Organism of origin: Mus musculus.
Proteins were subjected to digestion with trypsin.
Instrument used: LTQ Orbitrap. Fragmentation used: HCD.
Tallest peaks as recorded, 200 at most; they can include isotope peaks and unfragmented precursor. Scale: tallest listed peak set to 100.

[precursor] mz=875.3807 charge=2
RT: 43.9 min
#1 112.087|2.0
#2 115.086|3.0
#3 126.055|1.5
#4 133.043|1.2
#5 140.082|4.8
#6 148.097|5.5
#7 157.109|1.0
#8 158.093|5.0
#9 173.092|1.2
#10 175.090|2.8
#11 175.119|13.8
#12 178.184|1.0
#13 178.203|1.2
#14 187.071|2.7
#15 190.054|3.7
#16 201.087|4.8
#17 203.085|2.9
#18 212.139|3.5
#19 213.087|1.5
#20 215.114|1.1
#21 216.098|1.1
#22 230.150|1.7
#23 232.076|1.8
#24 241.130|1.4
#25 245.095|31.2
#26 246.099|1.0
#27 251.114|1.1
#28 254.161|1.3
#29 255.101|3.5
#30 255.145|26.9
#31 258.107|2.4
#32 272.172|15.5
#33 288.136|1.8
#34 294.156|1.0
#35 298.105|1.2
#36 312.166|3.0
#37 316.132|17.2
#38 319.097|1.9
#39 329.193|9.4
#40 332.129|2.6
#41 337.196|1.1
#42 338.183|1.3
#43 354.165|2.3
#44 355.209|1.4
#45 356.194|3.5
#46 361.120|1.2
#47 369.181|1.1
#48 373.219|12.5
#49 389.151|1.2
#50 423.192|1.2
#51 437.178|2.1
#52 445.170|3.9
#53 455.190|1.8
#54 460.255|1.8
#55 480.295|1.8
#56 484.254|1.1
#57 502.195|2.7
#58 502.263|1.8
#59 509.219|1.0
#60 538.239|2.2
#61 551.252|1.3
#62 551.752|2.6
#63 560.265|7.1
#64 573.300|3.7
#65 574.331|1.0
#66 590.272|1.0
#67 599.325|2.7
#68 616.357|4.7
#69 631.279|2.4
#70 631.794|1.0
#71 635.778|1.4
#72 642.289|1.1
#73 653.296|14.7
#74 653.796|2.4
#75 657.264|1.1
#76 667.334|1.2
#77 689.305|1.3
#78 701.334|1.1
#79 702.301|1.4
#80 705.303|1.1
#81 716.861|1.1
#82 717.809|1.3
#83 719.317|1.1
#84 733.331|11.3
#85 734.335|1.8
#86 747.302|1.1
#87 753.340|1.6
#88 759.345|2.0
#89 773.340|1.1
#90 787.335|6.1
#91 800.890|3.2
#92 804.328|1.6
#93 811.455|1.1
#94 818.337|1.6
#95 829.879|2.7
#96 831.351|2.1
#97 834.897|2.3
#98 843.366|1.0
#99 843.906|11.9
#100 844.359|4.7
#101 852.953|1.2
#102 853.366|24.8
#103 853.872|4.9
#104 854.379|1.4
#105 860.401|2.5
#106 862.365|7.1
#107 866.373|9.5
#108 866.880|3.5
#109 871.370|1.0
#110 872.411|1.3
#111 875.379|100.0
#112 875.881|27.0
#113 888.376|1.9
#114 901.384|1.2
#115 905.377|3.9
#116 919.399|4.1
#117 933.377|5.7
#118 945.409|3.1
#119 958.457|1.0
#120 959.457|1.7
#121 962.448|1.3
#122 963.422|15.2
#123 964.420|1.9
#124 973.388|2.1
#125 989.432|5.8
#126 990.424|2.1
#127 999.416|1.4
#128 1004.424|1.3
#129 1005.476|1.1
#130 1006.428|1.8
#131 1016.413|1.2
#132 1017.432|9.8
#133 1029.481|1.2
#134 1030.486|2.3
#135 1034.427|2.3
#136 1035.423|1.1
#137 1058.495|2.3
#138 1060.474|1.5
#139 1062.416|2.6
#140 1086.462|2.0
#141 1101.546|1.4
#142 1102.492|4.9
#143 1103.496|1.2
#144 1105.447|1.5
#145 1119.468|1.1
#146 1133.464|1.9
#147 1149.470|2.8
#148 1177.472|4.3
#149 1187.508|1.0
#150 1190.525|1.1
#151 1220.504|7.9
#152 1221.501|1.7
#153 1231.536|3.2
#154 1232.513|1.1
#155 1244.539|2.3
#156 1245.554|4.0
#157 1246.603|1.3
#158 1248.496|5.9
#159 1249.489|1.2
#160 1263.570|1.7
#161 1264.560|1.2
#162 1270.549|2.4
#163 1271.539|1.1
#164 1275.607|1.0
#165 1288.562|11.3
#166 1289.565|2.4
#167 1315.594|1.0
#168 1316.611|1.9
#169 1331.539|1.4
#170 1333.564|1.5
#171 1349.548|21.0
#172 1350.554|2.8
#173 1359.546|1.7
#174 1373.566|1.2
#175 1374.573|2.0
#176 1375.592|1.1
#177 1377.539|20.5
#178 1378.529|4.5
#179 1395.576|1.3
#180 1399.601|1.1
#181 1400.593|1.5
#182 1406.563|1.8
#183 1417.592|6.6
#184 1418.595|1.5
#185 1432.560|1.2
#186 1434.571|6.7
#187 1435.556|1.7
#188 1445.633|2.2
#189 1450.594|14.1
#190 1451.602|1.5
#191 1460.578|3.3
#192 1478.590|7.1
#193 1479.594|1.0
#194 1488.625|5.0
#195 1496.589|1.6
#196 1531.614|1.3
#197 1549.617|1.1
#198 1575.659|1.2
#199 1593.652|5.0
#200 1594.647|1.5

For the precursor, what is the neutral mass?
1748.747 Da; that is (m/z − 1.00728) times 2.

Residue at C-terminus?
Arginine (R).

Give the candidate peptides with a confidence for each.
- [+42.0106]-AMAEGERTEC[+57.0215]AETPR (0.99)

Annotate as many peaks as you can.
175.119 (y1), 272.172 (y2), 373.219 (y3), 502.263 (y4), 573.300 (y5), 733.331 (y6), 862.365 (y7), 963.422 (y8), 560.265 (y9^2), 653.296 (y11^2), 753.340 (y13^2), 245.095 (b2), 316.132 (b3), 445.170 (b4), 502.195 (b5), 787.335 (b7), 1017.432 (b9), 509.219 (b9^2), 1177.472 (b10), 1248.496 (b11), 1377.539 (b12), 1478.590 (b13), 157.109 (y1-18), 158.093 (y1-17), 254.161 (y2-18), 255.145 (y2-17), 355.209 (y3-18), 356.194 (y3-17), 484.254 (y4-18), 844.359 (y7-18), 945.409 (y8-18), 1102.492 (y9-17), 551.752 (y9-17^2), 1231.536 (y10-17), 1288.562 (y11-17), 1417.592 (y12-17), 1488.625 (y13-17), 871.370 (b8-17), 999.416 (b9-18), 1460.578 (b13-18), 288.136 (a3), 759.345 (a7), 989.432 (a9), 1149.470 (a10), 1220.504 (a11), 1349.548 (a12), 1450.594 (a13), 866.373 (precursor-18^2), 875.379 (precursor^2), 173.092 (int. AE-28), 175.090 (int. MA-28), 187.071 (int. EG), 201.087 (int. AE), 203.085 (int. MA), 232.076 (int. C[+57.0215]A), 258.107 (int. AEG), 332.129 (int. MAE), 361.120 (int. EC[+57.0215]A), 389.151 (int. MAEG), 112.087 (imm R-17), 133.043 (imm C(cam)), 246.099 (b2+i), 653.796 (y11^2+i), 734.335 (y6+i), 866.880 (precursor-18^2+i), 875.881 (precursor^2+i), 964.420 (y8+i), 1103.496 (y9-17+i), 1221.501 (a11+i), 1249.489 (b11+i), 1289.565 (y11-17+i), 1350.554 (a12+i), 1418.595 (y12-17+i), 1451.602 (a13+i), 1479.594 (b13+i)